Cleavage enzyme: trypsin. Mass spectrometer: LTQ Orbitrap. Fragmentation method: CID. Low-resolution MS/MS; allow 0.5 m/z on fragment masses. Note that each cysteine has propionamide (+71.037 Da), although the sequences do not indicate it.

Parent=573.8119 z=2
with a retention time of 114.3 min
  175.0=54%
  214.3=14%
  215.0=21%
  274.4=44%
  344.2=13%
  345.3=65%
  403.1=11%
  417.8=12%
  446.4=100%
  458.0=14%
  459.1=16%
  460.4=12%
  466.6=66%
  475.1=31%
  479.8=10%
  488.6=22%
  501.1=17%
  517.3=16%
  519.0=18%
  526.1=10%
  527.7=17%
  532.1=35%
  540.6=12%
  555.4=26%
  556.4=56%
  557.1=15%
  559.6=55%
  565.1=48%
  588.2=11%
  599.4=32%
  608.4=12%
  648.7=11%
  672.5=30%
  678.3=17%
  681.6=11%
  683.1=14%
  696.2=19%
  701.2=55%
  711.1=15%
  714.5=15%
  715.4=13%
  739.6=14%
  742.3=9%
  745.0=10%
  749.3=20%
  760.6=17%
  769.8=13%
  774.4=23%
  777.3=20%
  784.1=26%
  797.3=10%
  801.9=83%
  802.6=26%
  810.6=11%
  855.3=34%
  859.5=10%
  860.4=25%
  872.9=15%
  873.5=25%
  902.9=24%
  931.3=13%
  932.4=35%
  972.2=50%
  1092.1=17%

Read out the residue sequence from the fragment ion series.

From precursor m/z 573.8119 and charge 2+, the neutral mass comes to 1145.609 Da.

Take water plus a proton (19.018) as the start and read the y series from the C-terminus:
y1 175.0: +156.0 = R
y2 274.4: +99.4 = V
y3 345.3: +70.9 = A
y4 446.4: +101.1 = T
y5 559.6: +113.2 = L/I
y6 672.5: +112.9 = L/I
y8 932.4: +259.9 = a gap, perhaps E + M, or F + L/I, or L/I + M(+15.99), or P + Y
From: last y ion; to: whole peptide (MH+); difference: 214.2 = a gap, perhaps D + V, or L/I + T

b-ion series, N-terminus onward, starting at 1.007 (a proton):
b2 215.0: +214.0 = a gap, perhaps D + V, or L/I + T
b4 475.1: +260.1 = a gap, perhaps E + M, or F + L/I, or L/I + M(+15.99), or P + Y
b5 588.2: +113.1 = L/I
b6 701.2: +113.0 = L/I
b7 802.6: +101.4 = T
b8 873.5: +70.9 = A
Gap between the last b ion and the whole peptide (MH+, less water): 255.1 = a gap, perhaps R + V

That gives {214.0}{260.1}LLTAVR; these steps do not settle the rest. L = Leu or Ile.

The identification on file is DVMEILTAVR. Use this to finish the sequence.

DV accounts for the 214.0 gap (calc. 214.095).
ME accounts for the 260.1 gap (calc. 260.083).
Its calculated mass is 1145.611 Da, and the precursor gives 1145.609.

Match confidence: very high
Identified fragments:
y1 175.0
y2 274.4
y3 345.3
y4 446.4
y5 559.6
y6 672.5
y8 932.4
b2 215.0
b4 475.1
b5 588.2
b6 701.2
b7 802.6
b8 873.5
p-H2O²⁺ 565.1